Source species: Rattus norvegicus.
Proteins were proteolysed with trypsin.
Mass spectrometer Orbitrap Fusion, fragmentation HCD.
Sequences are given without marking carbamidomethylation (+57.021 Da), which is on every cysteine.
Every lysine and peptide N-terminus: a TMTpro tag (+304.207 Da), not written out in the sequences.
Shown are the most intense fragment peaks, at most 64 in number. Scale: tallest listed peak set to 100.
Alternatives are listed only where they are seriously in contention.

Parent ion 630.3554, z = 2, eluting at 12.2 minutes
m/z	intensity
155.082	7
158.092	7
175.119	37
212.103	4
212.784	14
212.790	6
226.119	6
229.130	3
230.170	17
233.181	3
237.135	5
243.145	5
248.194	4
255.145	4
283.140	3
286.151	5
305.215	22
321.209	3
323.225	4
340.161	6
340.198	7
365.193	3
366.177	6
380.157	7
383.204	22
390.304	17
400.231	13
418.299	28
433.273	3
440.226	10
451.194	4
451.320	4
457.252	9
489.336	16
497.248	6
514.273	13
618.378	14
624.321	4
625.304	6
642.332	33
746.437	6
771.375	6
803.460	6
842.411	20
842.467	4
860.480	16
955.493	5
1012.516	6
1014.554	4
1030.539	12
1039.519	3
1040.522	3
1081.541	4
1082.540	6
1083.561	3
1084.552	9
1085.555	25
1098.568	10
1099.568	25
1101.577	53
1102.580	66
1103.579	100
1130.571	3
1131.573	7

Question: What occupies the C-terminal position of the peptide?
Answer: The residue is arginine (R).

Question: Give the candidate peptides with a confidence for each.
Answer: LAEQGGPGAR (very high, 99%)

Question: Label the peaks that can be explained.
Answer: y1 at 175.119, y7 at 642.332, b1 at 418.299, y4-17 at 383.204, intact tag at 305.215, y9 at 842.411, a1 at 390.304, b2 at 489.336, b6 at 860.480, b3 at 618.378, y4 at 400.231, y6 at 514.273, y5-17 at 440.226, y5 at 457.252, y1-17 at 158.092, int(PGA) at 226.119, b4 at 746.437, y6-17 at 497.248, b5 at 803.460, y8 at 771.375, y7-17 at 625.304, int(QGGP) at 340.161, y3-17 at 286.151, int(GGP) at 212.103, b6-18 at 842.467, b8 at 1014.554, int(GPGA) at 283.140, y5^2 at 229.130